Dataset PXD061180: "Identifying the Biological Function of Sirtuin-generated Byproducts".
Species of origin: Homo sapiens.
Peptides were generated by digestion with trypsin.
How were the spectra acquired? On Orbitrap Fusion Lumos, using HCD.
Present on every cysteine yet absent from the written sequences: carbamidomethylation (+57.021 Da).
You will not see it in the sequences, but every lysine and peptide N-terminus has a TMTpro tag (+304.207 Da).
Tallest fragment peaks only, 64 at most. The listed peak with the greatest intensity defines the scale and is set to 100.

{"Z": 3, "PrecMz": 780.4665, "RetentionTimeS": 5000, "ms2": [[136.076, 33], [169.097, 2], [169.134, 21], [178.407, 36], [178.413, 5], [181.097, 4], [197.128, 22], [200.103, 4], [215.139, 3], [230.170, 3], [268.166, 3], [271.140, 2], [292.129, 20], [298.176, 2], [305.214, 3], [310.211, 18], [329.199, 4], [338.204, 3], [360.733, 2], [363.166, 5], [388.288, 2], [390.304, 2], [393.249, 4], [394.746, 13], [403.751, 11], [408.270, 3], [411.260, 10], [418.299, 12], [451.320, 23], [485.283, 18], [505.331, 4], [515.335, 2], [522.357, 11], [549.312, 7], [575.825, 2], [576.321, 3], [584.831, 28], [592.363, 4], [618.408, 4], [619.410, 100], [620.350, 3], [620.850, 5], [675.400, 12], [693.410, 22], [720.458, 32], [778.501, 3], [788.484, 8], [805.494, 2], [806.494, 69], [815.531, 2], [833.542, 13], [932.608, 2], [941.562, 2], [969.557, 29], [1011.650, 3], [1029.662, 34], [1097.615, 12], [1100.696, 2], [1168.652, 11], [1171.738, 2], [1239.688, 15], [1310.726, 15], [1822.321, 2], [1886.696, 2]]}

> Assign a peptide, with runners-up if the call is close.
1. ISSTLYQAAAPVLTPAK 99%

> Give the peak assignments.
136.08	imm Y
169.10	int. AP
169.13	int. PV-CO
197.13	int. PV
200.10	int. QA
215.14	int. TL
268.17	int. APV
271.14	int. QAA
292.13	int. YQ
305.21	cleaved tag
310.21	y3++
360.73	y4++
363.17	int. YQA
390.30	a1+
408.27	y5-H2O++
411.26	int. PVLT
418.30	b1+
451.32	y1+
505.33	b2+
515.34	y7++
522.36	y2+
592.36	b3+
619.41	y3+
675.40	b4-H2O+
693.41	b4+
720.46	y4+
778.50	a5+
788.48	b5-H2O+
806.49	b5+
815.53	y5-H2O+
833.54	y5+
932.61	y6+
941.56	a6+
969.56	b6+
1011.65	y7-H2O+
1029.66	y7+
1097.62	b7+
1100.70	y8+
1168.65	b8+
1171.74	y9+
1239.69	b9+
1310.73	b10+

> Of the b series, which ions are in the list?
b1, b2, b3, b4, b5, b6, b7, b8, b9 and b10.

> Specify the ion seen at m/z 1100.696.
For m/z 1100.696, the assignment is y8+: the last 8 residues (APVLTPAK), charge 1+.